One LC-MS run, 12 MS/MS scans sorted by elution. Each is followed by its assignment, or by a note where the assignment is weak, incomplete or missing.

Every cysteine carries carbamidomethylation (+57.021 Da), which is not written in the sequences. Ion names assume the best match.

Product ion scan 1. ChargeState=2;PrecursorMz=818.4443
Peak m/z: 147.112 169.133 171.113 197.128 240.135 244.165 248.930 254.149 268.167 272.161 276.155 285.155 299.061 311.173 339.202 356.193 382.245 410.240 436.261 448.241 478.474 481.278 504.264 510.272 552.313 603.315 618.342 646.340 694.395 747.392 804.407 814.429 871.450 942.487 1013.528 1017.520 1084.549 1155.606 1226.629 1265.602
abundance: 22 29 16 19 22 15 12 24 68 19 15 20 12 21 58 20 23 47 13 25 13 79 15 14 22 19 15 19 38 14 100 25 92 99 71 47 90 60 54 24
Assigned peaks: 147.11 is y1; 169.13 is PV-CO internal; 171.11 is VA internal; 197.13 is PV internal; 240.14 is AAP internal; 268.17 is APV internal; 276.16 is y2; 285.16 is AAAA internal; 311.17 is b4; 339.20 is AAPV internal; 382.25 is a5; 410.24 is b5; 481.28 is b6; 504.26 is y4; 552.31 is b7; 646.34 is y6; 694.40 is b9; 747.39 is y17 2+; 814.43 is y8; 871.45 is y9; 942.49 is y10; 1013.53 is y11; 1084.55 is y12; 1155.61 is y13; 1226.63 is y14
Leading candidate: AAAPVAAAAAGPAAAVEEK [high, 90%]

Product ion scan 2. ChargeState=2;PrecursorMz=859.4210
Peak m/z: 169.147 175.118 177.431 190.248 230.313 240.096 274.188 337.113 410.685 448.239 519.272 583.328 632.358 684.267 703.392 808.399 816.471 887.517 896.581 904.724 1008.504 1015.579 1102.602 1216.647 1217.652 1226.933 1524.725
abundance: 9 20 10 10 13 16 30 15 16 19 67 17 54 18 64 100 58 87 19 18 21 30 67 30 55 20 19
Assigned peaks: 175.12 is y1; 448.24 is y3; 519.27 is y4; 632.36 is y5; 684.27 is b6-H2O; 703.39 is y6; 816.47 is y7; 887.52 is y8; 1015.58 is y9; 1102.60 is y10; 1216.65 is y11; 1217.65 is y11 13C; 1524.73 is b14-H2O
Leading candidate: EDQQNSQALALACLR picked at isotope +1 [very high, 98%]

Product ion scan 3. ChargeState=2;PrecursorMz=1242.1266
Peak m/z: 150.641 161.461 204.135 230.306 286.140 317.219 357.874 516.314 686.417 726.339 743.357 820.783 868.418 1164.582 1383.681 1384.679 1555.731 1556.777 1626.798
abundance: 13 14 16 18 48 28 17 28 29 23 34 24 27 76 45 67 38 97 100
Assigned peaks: 204.14 is y2; 286.14 is b3; 317.22 is y3; 516.31 is y5; 686.42 is y7; 726.34 is b7-NH3; 743.36 is b7; 1383.68 is y13; 1384.68 is y13 13C; 1555.73 is b15-NH3; 1626.80 is y16
Leading candidate: VADLNTEIATASEEQSHGIAQIGK picked at isotope +1 [high, 90%]

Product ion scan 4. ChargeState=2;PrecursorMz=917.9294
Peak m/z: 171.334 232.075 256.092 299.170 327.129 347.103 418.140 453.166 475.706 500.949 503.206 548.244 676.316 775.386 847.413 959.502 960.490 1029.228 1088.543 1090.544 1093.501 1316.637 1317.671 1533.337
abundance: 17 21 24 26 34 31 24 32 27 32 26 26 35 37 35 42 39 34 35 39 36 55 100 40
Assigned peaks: 347.10 is b3; 418.14 is b4; 548.24 is y5; 676.32 is y6; 775.39 is y7; 959.50 is y9; 1088.54 is y10; 1316.64 is y12
Leading candidate: GECAVDLELAVQCGSPK picked at isotope +2 [very high, 99%]

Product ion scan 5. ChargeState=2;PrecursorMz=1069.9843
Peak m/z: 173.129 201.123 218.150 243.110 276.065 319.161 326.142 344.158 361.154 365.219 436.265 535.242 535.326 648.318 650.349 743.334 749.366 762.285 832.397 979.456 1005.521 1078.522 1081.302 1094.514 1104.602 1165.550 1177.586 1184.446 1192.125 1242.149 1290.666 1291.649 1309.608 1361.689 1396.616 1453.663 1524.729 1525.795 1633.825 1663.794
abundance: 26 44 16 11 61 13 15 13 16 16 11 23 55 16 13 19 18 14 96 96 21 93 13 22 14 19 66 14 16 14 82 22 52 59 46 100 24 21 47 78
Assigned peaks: 173.13 is a2; 201.12 is b2; 218.15 is y2; 276.07 is CD internal; 361.15 is b3; 365.22 is y3; 535.33 is y5; 650.35 is y6; 743.33 is b7; 832.40 is y17 2+; 1094.51 is y10; 1165.55 is y11; 1309.61 is y13; 1396.62 is y14; 1453.66 is y15; 1663.79 is y17
Leading candidate: TVCDPLGSGSANNSEN(+0.98)GLFAK [very high, 99%]

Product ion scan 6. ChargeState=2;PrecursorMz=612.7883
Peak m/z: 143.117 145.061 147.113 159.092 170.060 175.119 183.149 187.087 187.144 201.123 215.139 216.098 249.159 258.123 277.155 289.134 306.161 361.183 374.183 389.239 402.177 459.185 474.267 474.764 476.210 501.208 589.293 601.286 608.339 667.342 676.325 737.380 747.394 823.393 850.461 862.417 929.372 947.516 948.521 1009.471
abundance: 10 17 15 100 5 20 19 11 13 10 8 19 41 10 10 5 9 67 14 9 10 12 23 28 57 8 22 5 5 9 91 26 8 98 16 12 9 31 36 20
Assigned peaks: 145.06 is b2; 159.09 is immonium W; 175.12 is y1; 201.12 is SI internal; 216.10 is b3; 258.12 is AW internal; 361.18 is y3; 374.18 is a4; 402.18 is b4; 459.19 is y4-NH3; 476.21 is y4; 589.29 is y5; 676.33 is y6; 823.39 is y7; 1009.47 is y8
Leading candidate: SGAWFSIN(+0.98)GER [very high, 99%]

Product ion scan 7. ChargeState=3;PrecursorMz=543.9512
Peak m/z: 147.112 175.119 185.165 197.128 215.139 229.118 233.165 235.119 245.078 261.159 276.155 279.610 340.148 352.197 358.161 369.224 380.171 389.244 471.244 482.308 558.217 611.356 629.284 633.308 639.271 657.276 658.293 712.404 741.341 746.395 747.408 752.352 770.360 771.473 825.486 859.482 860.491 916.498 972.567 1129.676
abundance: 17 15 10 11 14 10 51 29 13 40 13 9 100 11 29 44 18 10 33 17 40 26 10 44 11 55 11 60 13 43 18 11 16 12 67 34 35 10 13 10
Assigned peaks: 147.11 is y1; 235.12 is b2; 276.16 is y2; 279.61 is b4 2+; 340.15 is LDE-H2O internal; 358.16 is LDE internal; 380.17 is b3-H2O; 389.24 is y3; 471.24 is LLDE internal; 558.22 is b4; 629.28 is a5; 633.31 is y5; 639.27 is b5-H2O; 657.28 is b5; 746.40 is y6; 752.35 is b6-H2O; 770.36 is b6; 859.48 is y7; 860.49 is y7 13C; 972.57 is y8
Leading candidate: HPYCVLLLDEIEK picked at isotope +1 [very high, 99%]

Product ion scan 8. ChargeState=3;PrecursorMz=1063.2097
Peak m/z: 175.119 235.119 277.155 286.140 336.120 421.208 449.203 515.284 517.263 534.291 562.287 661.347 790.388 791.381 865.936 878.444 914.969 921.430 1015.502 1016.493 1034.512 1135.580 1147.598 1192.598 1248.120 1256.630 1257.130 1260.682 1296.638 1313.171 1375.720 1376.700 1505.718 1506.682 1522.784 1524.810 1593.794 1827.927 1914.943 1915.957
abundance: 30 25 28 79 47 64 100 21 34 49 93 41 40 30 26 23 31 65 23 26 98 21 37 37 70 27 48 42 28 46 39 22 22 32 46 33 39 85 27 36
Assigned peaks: 175.12 is y1; 235.12 is PH internal; 277.16 is YL internal; 286.14 is b3; 336.12 is GDY internal; 421.21 is a4; 449.20 is b4; 534.29 is a5; 562.29 is b5; 661.35 is y5; 790.39 is y6; 865.94 is y14 2+; 921.43 is y7; 1016.49 is y8-H2O; 1034.51 is y8; 1135.58 is y19 2+; 1147.60 is y9; 1192.60 is y20 2+; 1248.12 is y21-NH3 2+; 1256.63 is y21 2+; 1257.13 is y21 2+ 13C; 1260.68 is y10; 1313.17 is y22 2+; 1375.72 is y11; 1522.78 is y12; 1593.79 is b14; 1827.93 is y15; 1914.94 is y16; 1915.96 is y16 13C
Leading candidate: IGDYLIQNNQLSPHAFDLILMEQMNIR picked at isotope +1 [very high, 99%]

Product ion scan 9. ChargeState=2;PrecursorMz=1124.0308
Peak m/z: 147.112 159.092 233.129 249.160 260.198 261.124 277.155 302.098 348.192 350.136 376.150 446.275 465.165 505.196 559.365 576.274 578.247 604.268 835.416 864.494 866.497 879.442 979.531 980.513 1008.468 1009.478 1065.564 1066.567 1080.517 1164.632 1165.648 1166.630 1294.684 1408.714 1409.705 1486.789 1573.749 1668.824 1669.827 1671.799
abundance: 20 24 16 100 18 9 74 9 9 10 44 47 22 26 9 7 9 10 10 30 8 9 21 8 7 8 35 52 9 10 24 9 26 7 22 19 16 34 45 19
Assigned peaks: 147.11 is y1; 159.09 is immonium W; 233.13 is PY-CO internal; 249.16 is a2; 260.20 is y2; 261.12 is PY internal; 277.16 is b2; 302.10 is ADD internal; 348.19 is b3; 350.14 is YAD internal; 376.15 is DPY internal; 446.28 is y3; 465.17 is YADD internal; 505.20 is PYDE internal; 559.37 is y4; 578.25 is b5; 604.27 is PYDEV internal; 835.42 is y14 2+; 864.49 is y7; 979.53 is y8; 1066.57 is y9; 1165.65 is y10; 1294.68 is y11; 1409.71 is y12; 1669.83 is y14
Leading candidate: LYADDPYDEVSN(+0.98)GFTLWLK [very high, 99%]

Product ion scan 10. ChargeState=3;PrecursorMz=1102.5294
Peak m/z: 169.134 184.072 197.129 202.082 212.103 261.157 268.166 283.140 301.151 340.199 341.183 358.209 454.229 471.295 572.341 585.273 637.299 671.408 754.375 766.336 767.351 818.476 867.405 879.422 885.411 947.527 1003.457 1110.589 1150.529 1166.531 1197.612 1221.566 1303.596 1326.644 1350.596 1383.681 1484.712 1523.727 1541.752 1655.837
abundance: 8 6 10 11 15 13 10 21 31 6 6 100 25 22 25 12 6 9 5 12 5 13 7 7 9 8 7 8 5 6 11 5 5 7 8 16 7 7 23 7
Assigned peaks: 169.13 is VP-CO internal; 184.07 is b2-H2O; 197.13 is VP internal; 202.08 is b2; 212.10 is PN internal; 261.16 is y2; 268.17 is PVA internal; 283.14 is b3-H2O; 301.15 is b3; 340.20 is y3-H2O; 341.18 is y3-NH3; 358.21 is y3; 454.23 is PVAAD internal; 471.30 is y4; 572.34 is y5; 585.27 is PVAADM internal; 637.30 is PSSFFA internal; 671.41 is y6; 754.38 is b8; 818.48 is y7; 867.41 is b9-H2O; 885.41 is b9; 947.53 is y8; 1110.59 is y9; 1197.61 is y10; 1303.60 is b13; 1326.64 is y11; 1383.68 is y12; 1484.71 is y13; 1523.73 is y14-H2O; 1541.75 is y14
Leading candidate: NSVPVAADMPSSFFAELGTGESYEFVTLPNK picked at isotope +1 [very high, 99%]

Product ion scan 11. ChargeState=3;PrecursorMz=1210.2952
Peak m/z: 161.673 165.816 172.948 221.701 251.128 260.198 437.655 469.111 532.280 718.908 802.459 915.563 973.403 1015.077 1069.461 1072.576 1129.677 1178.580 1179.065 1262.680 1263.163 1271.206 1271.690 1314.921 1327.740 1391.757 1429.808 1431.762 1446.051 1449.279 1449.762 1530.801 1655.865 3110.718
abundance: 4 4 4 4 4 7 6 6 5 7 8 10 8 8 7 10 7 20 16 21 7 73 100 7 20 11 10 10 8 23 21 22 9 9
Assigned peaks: 260.20 is y2; 802.46 is y7; 915.56 is y8; 1069.46 is b9-H2O; 1129.68 is y10; 1262.68 is y23-NH3 2+; 1271.21 is y23 2+; 1327.74 is y24 2+; 1391.76 is y25 2+; 1429.81 is y13; 1449.28 is y26 2+; 1530.80 is y27 2+; 1655.87 is y29 2+
Leading candidate: IGM(+15.99)SYYN(+0.98)QLPSTIDRDLTLANDTILNLSDLIK picked at isotope +1 [low, 45%]; IGM(+15.99)SYYNQLPSTIDRDLTLANDTILNLSDLIK picked at isotope +2 [very low, 20%]; IGM(+15.99)SYYNQLPSTIDRDLTLAN(+0.98)DTILNLSDLIK picked at isotope +1 [very low, 20%]

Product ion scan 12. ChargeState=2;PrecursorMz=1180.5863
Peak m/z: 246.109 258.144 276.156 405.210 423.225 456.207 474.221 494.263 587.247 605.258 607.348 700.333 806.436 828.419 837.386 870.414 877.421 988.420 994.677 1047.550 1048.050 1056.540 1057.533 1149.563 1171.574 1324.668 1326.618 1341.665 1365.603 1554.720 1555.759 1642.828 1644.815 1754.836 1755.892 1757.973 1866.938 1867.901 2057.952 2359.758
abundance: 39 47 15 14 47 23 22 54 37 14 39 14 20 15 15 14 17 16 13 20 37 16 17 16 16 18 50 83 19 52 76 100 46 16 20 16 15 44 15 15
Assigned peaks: 246.11 is b3; 258.14 is y2-H2O; 276.16 is y2; 405.21 is y3-H2O; 423.23 is y3; 456.21 is b5-H2O; 474.22 is b5; 494.26 is y4; 587.25 is b6-H2O; 605.26 is b6; 607.35 is y5; 700.33 is b7-H2O; 806.44 is y7; 1056.54 is y9; 1171.57 is y10; 1341.67 is y12; 1554.72 is b15; 1642.83 is y15; 1755.89 is y16; 1866.94 is b18
Leading candidate: SGTIDMISTLGLDLDQALAFEK, carrying a sodium ion in place of a proton (+21.982 Da) at an undetermined site [high, 90%]

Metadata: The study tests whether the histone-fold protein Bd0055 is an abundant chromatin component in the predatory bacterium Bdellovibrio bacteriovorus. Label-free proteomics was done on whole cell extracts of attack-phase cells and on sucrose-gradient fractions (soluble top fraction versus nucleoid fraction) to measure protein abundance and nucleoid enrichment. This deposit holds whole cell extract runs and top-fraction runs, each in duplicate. The sample: organism: Bdellovibrio bacteriovorus; material: cells; extract: whole cell extract; method: Q Exactive, HCD, 120 min gradient. The proteins were cleaved with trypsin. Peptide fragmentation: HCD.